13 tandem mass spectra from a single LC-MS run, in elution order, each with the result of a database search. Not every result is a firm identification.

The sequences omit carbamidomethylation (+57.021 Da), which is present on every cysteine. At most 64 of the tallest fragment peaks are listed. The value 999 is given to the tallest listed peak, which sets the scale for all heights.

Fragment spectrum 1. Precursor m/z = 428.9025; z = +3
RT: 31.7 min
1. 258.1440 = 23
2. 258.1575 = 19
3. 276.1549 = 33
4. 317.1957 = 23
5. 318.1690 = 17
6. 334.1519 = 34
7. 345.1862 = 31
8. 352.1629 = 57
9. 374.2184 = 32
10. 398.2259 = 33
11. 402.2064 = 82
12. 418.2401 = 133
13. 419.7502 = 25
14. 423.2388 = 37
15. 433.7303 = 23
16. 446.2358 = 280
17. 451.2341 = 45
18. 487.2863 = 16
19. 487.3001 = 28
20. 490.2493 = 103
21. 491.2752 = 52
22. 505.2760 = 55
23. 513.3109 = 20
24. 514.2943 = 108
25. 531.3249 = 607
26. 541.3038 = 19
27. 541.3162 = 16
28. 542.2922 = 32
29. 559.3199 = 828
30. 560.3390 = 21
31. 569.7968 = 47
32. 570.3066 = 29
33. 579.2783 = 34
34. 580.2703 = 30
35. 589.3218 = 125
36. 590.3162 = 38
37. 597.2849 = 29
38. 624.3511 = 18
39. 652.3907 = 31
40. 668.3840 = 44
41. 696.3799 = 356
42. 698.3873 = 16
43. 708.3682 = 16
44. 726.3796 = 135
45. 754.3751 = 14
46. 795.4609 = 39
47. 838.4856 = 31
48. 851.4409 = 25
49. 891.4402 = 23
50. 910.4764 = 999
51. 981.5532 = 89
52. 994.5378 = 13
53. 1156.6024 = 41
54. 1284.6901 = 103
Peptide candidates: {"RTSTIHVDVEK": "99%"}
Modified residues: none | Matched intensity: 80% | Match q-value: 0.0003 | Protein match: Uncharacterized protein (A0A6M4B9T0) | Neutral mass: 1283.686 Da
Annotated peaks: y2 at 276.1549 | y4 at 490.2493 | y5 at 589.3218 | y6 at 726.3796 | b2 at 258.1575 | b3 at 345.1862 | b4 at 446.2358 | b5 at 559.3199 | b6 at 696.3799 | b7++ at 398.2259 | b8 at 910.4764 | b9++ at 505.2760 | b10++ at 569.7968 | y2-H2O at 258.1440 | y6-H2O at 708.3682 | b5-H2O at 541.3038 | b5-NH3 at 542.2922 | a3 at 317.1957 | a4 at 418.2401 | a5 at 531.3249 | a6 at 668.3840 | p at 1284.6901 | internal HVD at 352.1629 | internal HVDV at 451.2341

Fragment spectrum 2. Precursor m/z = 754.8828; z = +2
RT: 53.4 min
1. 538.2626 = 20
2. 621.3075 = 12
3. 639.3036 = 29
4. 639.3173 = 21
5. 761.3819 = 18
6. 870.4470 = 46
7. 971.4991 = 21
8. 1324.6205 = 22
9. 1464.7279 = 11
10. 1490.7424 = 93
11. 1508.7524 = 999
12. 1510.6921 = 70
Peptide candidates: {"HGTLETPPSVEWR": "60%", "other": "40%"}
Neutral mass: 1507.751 Da
Annotated peaks: y7 at 870.4470 | y8 at 971.4991 | b5 at 538.2626 | b6 at 639.3036 | b6-H2O at 621.3075 | p at 1508.7524

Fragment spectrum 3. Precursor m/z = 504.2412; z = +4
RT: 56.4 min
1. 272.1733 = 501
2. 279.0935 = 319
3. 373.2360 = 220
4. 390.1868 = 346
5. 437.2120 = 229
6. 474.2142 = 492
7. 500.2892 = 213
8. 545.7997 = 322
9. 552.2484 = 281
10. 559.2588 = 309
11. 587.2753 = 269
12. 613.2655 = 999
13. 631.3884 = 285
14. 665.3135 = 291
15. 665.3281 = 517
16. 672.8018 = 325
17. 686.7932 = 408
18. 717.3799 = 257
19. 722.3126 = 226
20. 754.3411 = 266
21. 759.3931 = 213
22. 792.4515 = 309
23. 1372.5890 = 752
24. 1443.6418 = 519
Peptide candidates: {"HQGIETSGHYDFAALDPR": "90%"}
Modified residues: none | Matched intensity: 46% | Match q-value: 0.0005 | Neutral mass: 2012.936 Da
Annotated peaks: y2 at 272.1733 | y4 at 500.2892 | b9++ at 474.2142 | b11++ at 613.2655 | b12 at 1372.5890 | b12++ at 686.7932 | b13 at 1443.6418 | b13++ at 722.3126

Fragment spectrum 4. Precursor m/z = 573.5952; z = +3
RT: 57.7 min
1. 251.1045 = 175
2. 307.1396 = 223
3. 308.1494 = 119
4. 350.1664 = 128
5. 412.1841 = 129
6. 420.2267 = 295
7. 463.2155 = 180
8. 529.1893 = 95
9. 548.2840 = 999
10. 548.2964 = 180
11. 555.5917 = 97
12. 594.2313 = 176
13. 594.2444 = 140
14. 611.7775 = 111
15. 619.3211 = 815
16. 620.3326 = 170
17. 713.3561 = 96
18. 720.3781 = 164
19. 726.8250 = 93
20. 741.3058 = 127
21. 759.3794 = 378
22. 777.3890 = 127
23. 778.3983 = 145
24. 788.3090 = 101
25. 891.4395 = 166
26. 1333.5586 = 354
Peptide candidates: {"SYVEDFSNGTAGALCK": "99%"}
Modified residues: only the fixed ones | Matched intensity: 67% | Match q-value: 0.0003 | Protein match: Capsid and scaffold protein (A0A6M4B771) | Neutral mass: 1717.764 Da
Annotated peaks: y2 at 307.1396 | y3 at 420.2267 | y5 at 548.2840 | y6 at 619.3211 | y7 at 720.3781 | y8 at 777.3890 | y9 at 891.4395 | b2 at 251.1045 | b3 at 350.1664 | b5 at 594.2444 | b6 at 741.3058 | y8-H2O at 759.3794 | y12-H2O++ at 611.7775

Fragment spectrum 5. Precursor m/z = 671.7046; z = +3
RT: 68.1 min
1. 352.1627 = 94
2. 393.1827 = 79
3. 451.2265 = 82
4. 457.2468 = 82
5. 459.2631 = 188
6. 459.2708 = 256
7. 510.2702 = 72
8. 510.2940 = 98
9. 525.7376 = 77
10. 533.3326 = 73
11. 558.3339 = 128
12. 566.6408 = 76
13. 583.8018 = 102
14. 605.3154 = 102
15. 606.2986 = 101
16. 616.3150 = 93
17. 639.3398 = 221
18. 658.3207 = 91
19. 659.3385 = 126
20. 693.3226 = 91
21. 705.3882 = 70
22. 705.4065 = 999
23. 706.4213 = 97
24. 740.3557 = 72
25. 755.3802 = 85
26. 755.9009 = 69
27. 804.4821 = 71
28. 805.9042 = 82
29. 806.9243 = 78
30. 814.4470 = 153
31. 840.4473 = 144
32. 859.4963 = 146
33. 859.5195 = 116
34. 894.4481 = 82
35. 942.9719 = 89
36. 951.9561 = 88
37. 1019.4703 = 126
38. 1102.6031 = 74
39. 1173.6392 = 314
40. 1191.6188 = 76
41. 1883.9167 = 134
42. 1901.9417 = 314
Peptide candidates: {"VTVNINQAPGNTVFVGGAVR": "90%"}
Modified residues: none | Matched intensity: 38% | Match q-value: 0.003 | Neutral mass: 2012.092 Da
Annotated peaks: y5 at 459.2708 | y6 at 558.3339 | y7 at 705.4065 | y8 at 804.4821 | y10++ at 510.2940 | y12 at 1173.6392 | b8 at 840.4473 | b12-H2O at 1191.6188 | internal PGNTVF at 616.3150

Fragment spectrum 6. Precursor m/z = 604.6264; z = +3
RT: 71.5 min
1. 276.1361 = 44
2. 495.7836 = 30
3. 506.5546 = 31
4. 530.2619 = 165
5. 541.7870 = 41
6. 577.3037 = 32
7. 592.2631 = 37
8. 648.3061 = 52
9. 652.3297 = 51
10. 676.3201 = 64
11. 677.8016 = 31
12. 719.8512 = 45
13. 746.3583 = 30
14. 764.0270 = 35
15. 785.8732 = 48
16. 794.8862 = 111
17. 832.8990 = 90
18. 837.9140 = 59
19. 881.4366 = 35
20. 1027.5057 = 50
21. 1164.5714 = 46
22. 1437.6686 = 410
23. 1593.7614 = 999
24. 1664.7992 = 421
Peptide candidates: {"FAGVSADHFDLGGLDYK": "90%"}
Modified residues: none | Matched intensity: 74% | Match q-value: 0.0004 | Neutral mass: 1810.857 Da
Annotated peaks: y6 at 652.3297 | y9 at 1027.5057 | y10 at 1164.5714 | y13 at 1437.6686 | y15 at 1593.7614 | y16 at 1664.7992 | y16++ at 832.8990 | b3 at 276.1361 | b7 at 648.3061 | y5-H2O at 577.3037

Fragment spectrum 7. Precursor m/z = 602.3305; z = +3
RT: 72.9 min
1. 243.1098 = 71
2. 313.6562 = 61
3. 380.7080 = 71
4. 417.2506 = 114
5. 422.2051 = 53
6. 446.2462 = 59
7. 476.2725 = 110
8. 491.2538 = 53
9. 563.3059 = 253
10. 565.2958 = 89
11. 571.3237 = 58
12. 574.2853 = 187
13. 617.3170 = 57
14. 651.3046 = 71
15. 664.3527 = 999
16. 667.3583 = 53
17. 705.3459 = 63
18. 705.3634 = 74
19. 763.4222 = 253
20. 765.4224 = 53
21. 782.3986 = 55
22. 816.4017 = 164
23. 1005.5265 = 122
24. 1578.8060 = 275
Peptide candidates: {"LLPVTFEGGQVTSTDLK": "90%"}
Modified residues: none | Matched intensity: 68% | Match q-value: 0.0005 | Neutral mass: 1803.970 Da
Annotated peaks: y4 at 476.2725 | y5 at 563.3059 | y6 at 664.3527 | y7 at 763.4222 | y8++ at 446.2462 | y10 at 1005.5265 | y15 at 1578.8060 | internal GGQ at 243.1098 | internal PVTFE at 574.2853

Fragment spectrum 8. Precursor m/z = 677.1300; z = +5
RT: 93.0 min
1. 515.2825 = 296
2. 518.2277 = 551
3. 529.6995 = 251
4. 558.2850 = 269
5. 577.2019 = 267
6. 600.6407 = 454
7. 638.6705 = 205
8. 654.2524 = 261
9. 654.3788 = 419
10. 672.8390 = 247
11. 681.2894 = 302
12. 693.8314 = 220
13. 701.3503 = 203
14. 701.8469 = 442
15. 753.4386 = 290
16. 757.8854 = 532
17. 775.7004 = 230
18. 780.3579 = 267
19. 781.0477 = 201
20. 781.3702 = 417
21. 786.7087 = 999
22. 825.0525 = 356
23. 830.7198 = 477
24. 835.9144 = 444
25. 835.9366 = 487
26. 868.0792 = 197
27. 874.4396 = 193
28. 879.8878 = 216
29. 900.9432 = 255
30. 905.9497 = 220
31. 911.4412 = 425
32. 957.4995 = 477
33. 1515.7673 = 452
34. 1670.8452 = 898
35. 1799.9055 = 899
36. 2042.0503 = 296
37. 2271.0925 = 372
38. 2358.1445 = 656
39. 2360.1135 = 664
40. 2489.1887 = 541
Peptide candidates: {"VYSGLMELMSDNEIEGVLGHEMGHVALGHTR": "90%"}
Modified residues: none | Matched intensity: 49% | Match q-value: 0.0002 | Neutral mass: 3380.614 Da
Annotated peaks: y6 at 654.3788 | y7 at 753.4386 | y12++ at 672.8390 | y13++ at 701.3503 | y14++ at 757.8854 | y16 at 1670.8452 | y16++ at 835.9366 | y17 at 1799.9055 | y17+++ at 600.6407 | y19 at 2042.0503 | y21 at 2271.0925 | y22 at 2358.1445 | y22+++ at 786.7087 | y23 at 2489.1887 | y24+++ at 868.0792 | b7 at 780.3579

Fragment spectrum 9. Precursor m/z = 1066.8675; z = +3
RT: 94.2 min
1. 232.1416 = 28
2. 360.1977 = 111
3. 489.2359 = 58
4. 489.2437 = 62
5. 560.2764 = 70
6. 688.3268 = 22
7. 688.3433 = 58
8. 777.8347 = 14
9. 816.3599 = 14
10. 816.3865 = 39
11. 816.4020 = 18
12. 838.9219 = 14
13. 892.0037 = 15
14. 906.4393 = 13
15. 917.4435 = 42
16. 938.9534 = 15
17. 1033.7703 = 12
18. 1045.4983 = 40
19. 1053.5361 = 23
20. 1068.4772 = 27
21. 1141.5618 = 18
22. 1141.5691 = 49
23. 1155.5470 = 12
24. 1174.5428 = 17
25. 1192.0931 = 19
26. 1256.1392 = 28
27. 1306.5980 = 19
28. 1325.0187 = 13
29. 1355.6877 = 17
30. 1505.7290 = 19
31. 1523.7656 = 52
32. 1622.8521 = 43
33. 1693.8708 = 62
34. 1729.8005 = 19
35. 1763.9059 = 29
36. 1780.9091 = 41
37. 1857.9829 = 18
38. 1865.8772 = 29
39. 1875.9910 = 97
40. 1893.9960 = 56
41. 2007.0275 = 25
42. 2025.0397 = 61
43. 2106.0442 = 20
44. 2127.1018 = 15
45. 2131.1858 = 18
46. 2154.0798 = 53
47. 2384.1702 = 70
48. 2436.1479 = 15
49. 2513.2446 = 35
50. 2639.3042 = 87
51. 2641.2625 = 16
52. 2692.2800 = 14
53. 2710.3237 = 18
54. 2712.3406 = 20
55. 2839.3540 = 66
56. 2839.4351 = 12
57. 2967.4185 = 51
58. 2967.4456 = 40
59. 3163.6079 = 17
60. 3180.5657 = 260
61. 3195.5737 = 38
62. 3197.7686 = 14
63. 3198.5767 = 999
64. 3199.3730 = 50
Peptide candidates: {"TLTHQTALSEQLAEVASLMEQTQQAEQGR": "99%"}
Modified residues: none | Matched intensity: 71% | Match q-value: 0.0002 | Neutral mass: 3197.581 Da
Annotated peaks: y2 at 232.1416 | y3 at 360.1977 | y4 at 489.2437 | y5 at 560.2764 | y6 at 688.3433 | y7 at 816.4020 | y8 at 917.4435 | y9 at 1045.4983 | y10 at 1174.5428 | y13 at 1505.7290 | b14 at 1523.7656 | b15 at 1622.8521 | b16 at 1693.8708 | b17 at 1780.9091 | b18 at 1893.9960 | b19 at 2025.0397 | b20 at 2154.0798 | b21++ at 1141.5691 | b22++ at 1192.0931 | b23++ at 1256.1392 | b24 at 2639.3042 | b25 at 2710.3237 | b25++ at 1355.6877 | b26 at 2839.3540 | b27 at 2967.4456 | y27-NH3 at 2967.4185 | b16-NH3++ at 838.9219 | b17-NH3 at 1763.9059 | b18-H2O at 1875.9910 | b19-H2O at 2007.0275 | b25-H2O at 2692.2800 | p at 3198.5767

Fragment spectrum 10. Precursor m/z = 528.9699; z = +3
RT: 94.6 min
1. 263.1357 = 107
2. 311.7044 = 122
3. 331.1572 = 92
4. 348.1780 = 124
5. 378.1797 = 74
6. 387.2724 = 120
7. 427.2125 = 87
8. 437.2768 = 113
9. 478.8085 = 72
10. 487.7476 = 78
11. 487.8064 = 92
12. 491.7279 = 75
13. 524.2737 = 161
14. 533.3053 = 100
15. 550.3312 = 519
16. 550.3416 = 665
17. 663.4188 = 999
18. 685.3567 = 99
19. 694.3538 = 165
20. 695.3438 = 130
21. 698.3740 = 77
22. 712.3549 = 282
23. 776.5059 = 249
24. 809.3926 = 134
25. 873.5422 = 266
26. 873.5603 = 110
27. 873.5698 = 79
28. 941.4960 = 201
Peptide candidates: {"LDVAPDTPLLYVLR": "90%"}
Modified residues: none | Matched intensity: 58% | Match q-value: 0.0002 | Neutral mass: 1583.888 Da
Annotated peaks: y3 at 387.2724 | y4 at 550.3312 | y5 at 663.4188 | y6 at 776.5059 | y7 at 873.5603 | y7++ at 437.2768 | y8++ at 487.8064 | b7 at 712.3549 | b8 at 809.3926 | y4-NH3 at 533.3053 | y8-H2O++ at 478.8085 | b7-H2O at 694.3538 | internal PDTPL at 524.2737

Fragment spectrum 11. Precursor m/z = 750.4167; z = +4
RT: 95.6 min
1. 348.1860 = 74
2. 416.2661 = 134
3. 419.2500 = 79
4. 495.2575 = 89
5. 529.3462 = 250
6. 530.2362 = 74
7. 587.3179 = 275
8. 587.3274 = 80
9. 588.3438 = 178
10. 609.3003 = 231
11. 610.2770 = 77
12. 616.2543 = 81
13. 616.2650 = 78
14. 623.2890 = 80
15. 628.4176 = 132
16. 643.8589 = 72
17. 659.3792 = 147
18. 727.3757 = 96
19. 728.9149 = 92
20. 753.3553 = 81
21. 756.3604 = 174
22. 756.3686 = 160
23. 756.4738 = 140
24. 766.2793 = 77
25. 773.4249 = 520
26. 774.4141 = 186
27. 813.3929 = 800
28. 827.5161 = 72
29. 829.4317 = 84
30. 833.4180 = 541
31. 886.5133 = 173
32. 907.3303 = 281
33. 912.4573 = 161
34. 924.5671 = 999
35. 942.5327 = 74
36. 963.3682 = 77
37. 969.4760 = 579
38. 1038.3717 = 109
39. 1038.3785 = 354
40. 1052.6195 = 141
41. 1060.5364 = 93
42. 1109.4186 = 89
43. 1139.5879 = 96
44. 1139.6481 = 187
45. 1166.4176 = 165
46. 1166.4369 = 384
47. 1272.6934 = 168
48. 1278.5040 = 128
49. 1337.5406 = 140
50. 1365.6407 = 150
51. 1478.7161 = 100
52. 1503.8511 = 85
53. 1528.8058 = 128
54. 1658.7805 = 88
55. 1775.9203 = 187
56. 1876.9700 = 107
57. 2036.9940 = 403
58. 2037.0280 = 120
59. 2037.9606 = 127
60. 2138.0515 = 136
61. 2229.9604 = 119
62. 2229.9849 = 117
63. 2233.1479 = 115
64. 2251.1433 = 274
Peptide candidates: {"ALPPLPGDAGQVQLVQQFSGAPAQVLLQR": "90%"}
Modified residues: none | Matched intensity: 18% | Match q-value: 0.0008 | Neutral mass: 2997.638 Da
Annotated peaks: y3 at 416.2661 | y4 at 529.3462 | y5 at 628.4176 | y6 at 756.4738 | y7 at 827.5161 | y8 at 924.5671 | y10 at 1052.6195 | y11 at 1139.6481 | y12++ at 643.8589

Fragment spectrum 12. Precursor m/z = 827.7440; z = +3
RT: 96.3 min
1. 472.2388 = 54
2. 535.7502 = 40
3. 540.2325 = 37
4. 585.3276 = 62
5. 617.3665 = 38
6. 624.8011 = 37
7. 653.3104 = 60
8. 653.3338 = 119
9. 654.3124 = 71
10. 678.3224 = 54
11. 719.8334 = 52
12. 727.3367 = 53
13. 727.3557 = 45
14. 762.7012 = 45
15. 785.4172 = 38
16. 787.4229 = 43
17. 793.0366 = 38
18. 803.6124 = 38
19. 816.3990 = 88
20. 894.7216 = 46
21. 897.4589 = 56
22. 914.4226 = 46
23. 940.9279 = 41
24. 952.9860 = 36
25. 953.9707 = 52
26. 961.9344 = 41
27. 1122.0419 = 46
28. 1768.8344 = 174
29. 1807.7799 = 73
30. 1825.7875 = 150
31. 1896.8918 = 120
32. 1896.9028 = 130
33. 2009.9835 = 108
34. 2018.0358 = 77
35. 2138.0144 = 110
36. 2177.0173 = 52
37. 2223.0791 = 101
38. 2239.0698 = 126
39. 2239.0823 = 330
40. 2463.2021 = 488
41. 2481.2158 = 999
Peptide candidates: {"EITQLQTTLTHFFDQVM(+15.99)GAER": "90%"}
Modified residues: oxidation on M17 | Matched intensity: 48% | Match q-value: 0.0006 | Neutral mass: 2480.210 Da
Annotated peaks: y6 at 678.3224 | y12++ at 727.3367 | y15 at 1768.8344 | y16 at 1896.8918 | y17 at 2009.9835 | y18 at 2138.0144 | y19 at 2239.0823 | b4 at 472.2388 | b5 at 585.3276 | b8-H2O at 897.4589 | p at 2481.2158

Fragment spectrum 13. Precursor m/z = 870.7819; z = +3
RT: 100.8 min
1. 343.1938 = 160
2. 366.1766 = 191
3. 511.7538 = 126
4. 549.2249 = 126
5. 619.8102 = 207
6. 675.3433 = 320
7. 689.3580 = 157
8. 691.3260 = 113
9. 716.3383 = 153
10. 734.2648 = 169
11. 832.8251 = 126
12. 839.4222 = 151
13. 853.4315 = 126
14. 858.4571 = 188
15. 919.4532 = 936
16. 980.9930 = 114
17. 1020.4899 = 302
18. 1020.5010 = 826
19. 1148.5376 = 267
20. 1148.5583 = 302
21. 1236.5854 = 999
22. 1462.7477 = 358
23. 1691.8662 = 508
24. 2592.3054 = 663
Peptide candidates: {"FAFSDQALDQLILQTPEFQVDGK": "60%", "other": "40%"}
Neutral mass: 2609.324 Da
Annotated peaks: y8 at 919.4532 | y9 at 1020.5010 | y10 at 1148.5583 | b11 at 1236.5854 | b13 at 1462.7477 | b15 at 1691.8662 | y6-H2O at 675.3433

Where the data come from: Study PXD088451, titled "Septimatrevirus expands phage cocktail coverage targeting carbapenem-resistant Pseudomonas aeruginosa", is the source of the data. The digesting enzyme was trypsin. Instrument = timsTOF HT.